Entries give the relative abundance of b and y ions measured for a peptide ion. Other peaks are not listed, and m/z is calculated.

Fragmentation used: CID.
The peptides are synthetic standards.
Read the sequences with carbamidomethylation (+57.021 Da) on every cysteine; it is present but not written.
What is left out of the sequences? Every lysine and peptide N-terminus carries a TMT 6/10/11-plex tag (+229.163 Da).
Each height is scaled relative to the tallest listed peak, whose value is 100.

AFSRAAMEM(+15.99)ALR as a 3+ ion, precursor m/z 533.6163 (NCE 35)
{175.119, 26} y1; {288.203, 4} y2; {301.207, 7} b1; {346.208, 38} b4(2+); {359.240, 25} y3; {381.727, 5} b5(2+)
{383.683, 3} y6(2+); {417.245, 5} b6(2+); {419.202, 3} y7(2+); {448.276, 11} b2; {454.720, 23} y8(2+); {482.765, 34} b7(2+)
{506.276, 60} y4; {535.308, 2} b3; {547.287, 38} b8(2+); {576.287, 4} y10(2+); {620.804, 27} b9(2+); {635.318, 8} y5
{649.821, 11} y11(2+); {656.323, 100} b10(2+); {691.409, 36} b4; {712.865, 95} b11(2+); {766.359, 11} y6; {837.396, 6} y7
{908.433, 10} y8; {964.524, 1} b7

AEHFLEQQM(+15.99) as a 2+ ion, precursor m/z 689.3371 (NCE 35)
{294.112, 6} y2; {357.692, 2} b4(2+); {414.234, 2} b5(2+); {422.170, 4} y3; {430.250, 4} b2; {478.756, 9} b6(2+)
{539.237, 1} y8(2+); {542.785, 31} b7(2+); {551.213, 23} y4; {567.309, 13} b3; {606.814, 100} b8(2+); {664.297, 4} y5
{714.377, 13} b4; {811.365, 4} y6; {827.461, 31} b5; {948.424, 2} y7; {956.504, 32} b6; {1084.562, 21} b7
{1212.621, 4} b8

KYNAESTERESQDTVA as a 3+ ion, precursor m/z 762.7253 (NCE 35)
{375.749, 7} b2(2+); {432.771, 40} b3(2+); {468.289, 13} b4(2+); {533.257, 73} y5; {576.327, 27} b6(2+); {626.851, 20} b7(2+)
{691.372, 60} b8(2+); {711.821, 7} y13(2+); {750.491, 20} b2; {833.944, 20} b10(2+); {877.460, 13} b11(2+); {905.432, 27} y8
{941.489, 27} b12(2+); {999.002, 80} b13(2+); {1034.475, 7} y9; {1049.526, 100} b14(2+); {1064.614, 60} b5; {1135.523, 7} y10
{1222.555, 20} y11; {1351.597, 7} y12

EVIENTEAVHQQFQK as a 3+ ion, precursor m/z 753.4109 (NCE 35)
{326.205, 3} y3(2+); {359.213, 9} b1; {376.276, 33} y1; {454.264, 3} y5(2+); {458.281, 19} b2; {504.334, 38} y2
{522.793, 100} y6(2+); {571.365, 14} b3; {572.327, 12} y7(2+); {607.846, 29} y8(2+); {651.403, 60} y3; {672.367, 4} y9(2+)
{676.356, 42} b10(2+); {700.408, 17} b4; {722.891, 5} y10(2+); {740.386, 65} b11(2+); {779.461, 73} y4; {804.415, 64} b12(2+)
{814.451, 11} b5; {844.434, 5} y12(2+); {877.949, 17} b13(2+); {900.976, 6} y13(2+); {907.520, 66} y5; {915.498, 9} b6
{941.978, 30} b14(2+); {950.510, 17} y14(2+); {1044.541, 63} b7; {1115.578, 35} b8; {1143.647, 4} y7; {1214.647, 77} b9
{1351.706, 7} b10

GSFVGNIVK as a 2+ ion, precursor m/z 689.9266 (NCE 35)
{287.192, 9} b1; {374.224, 18} b2; {376.276, 80} y1; {475.344, 63} y2; {503.318, 5} y7(2+); {521.292, 58} b3
{588.428, 24} y3; {620.361, 59} b4; {677.382, 17} b5; {702.471, 14} y4; {759.493, 100} y5; {791.425, 50} b6
{858.561, 40} y6; {904.509, 64} b7; {1003.577, 59} b8; {1005.629, 20} y7; {1092.661, 13} y8

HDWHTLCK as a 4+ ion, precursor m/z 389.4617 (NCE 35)
{184.118, 10} b1(2+); {241.632, 6} b2(2+); {268.657, 25} y2(2+); {296.504, 10} y5(3+); {302.819, 16} b5(3+); {325.199, 58} y3(2+)
{334.671, 21} b3(2+); {340.514, 21} b6(3+); {367.229, 13} b1; {375.723, 10} y4(2+); {376.276, 54} y1; {393.857, 2} b7(3+)
{396.873, 2} y7(3+); {403.201, 17} b4(2+); {444.252, 51} y5(2+); {453.725, 59} b5(2+); {482.256, 11} b2; {510.267, 20} b6(2+)
{536.306, 100} y2; {537.292, 32} y6(2+); {590.282, 2} b7(2+); {594.805, 14} y7(2+); {649.390, 2} y3; {668.335, 4} b3

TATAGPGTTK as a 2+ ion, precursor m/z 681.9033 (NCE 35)
{331.218, 22} b1; {366.726, 4} y5(2+); {376.276, 25} y1; {402.255, 28} b2; {430.756, 1} y7(2+); {477.323, 18} y2
{503.303, 55} b3; {516.798, 4} y9(2+); {574.340, 61} b4; {578.371, 16} y3; {631.361, 66} b5; {635.393, 11} y4
{728.414, 3} b6; {732.445, 77} y5; {785.435, 8} b7; {789.467, 100} y6; {860.504, 48} y7; {886.483, 12} b8
{961.552, 48} y8; {987.531, 10} b9; {1032.589, 34} y9

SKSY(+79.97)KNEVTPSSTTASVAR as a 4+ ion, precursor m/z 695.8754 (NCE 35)
{246.156, 1} y2; {317.202, 2} b1; {337.734, 9} b2(2+); {345.224, 3} y3; {381.250, 2} b3(2+); {432.257, 13} y4
{454.598, 3} b5(3+); {488.757, 29} y10(2+); {492.612, 17} b6(3+); {502.765, 1} b4(2+); {503.294, 25} y5; {535.627, 72} b7(3+)
{539.280, 11} y11(2+); {568.649, 64} b8(3+); {588.815, 1} y12(2+); {592.993, 16} y15(3+); {602.332, 43} b9(3+); {604.341, 27} y6
{634.683, 8} b10(3+); {653.336, 6} y13(2+); {663.694, 15} b11(3+); {674.460, 17} b2; {681.393, 8} b5(2+); {705.389, 20} y7
{710.357, 2} y14(2+); {726.387, 3} b13(3+); {738.415, 4} b6(2+); {760.069, 4} b14(3+); {761.492, 2} b3; {783.748, 3} b15(3+)
{792.421, 29} y8; {802.936, 13} b7(2+); {812.759, 8} b16(3+); {822.100, 6} y18(3+); {845.782, 10} b17(3+); {852.470, 26} b8(2+)
{869.461, 20} b18(3+); {879.453, 26} y9; {888.986, 9} y15(2+); {902.994, 21} b9(2+); {976.506, 100} y10; {995.037, 1} b11(2+)
{1010.501, 2} y16(2+); {1054.017, 5} y17(2+); {1077.553, 24} y11; {1176.622, 11} y12; {1305.664, 2} y13

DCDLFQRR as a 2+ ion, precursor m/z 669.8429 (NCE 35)
{331.220, 2} y2; {345.197, 31} b1; {360.219, 10} y5(2+); {417.733, 1} y6(2+); {459.279, 3} y3; {497.748, 100} y7(2+)
{505.228, 4} b2; {582.787, 23} b7(2+); {606.347, 13} y4; {620.255, 97} b3; {719.431, 52} y5; {733.339, 4} b4
{834.458, 6} y6; {880.407, 4} b5; {994.489, 23} y7; {1008.466, 5} b6; {1164.567, 64} b7

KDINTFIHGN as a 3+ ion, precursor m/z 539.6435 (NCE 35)
{190.082, 2} y2; {294.218, 2} b1(2+); {327.141, 12} y3; {351.731, 17} b2(2+); {408.273, 3} b3(2+); {440.225, 2} y4
{465.295, 3} b4(2+); {515.751, 12} y9(2+); {587.294, 1} y5; {589.353, 80} b6(2+); {645.895, 100} b7(2+); {714.424, 19} b8(2+)
{742.935, 2} b9(2+); {915.468, 3} y8

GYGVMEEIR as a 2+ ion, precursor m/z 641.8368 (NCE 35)
{287.192, 5} b1; {288.203, 60} y2; {417.246, 13} y3; {450.255, 4} b2; {507.276, 5} b3; {546.288, 2} y4
{606.345, 23} b4; {677.329, 5} y5; {737.385, 18} b5; {776.397, 3} y6; {833.419, 9} y7; {866.428, 35} b6
{995.471, 100} b7; {996.482, 45} y8; {1108.555, 12} b8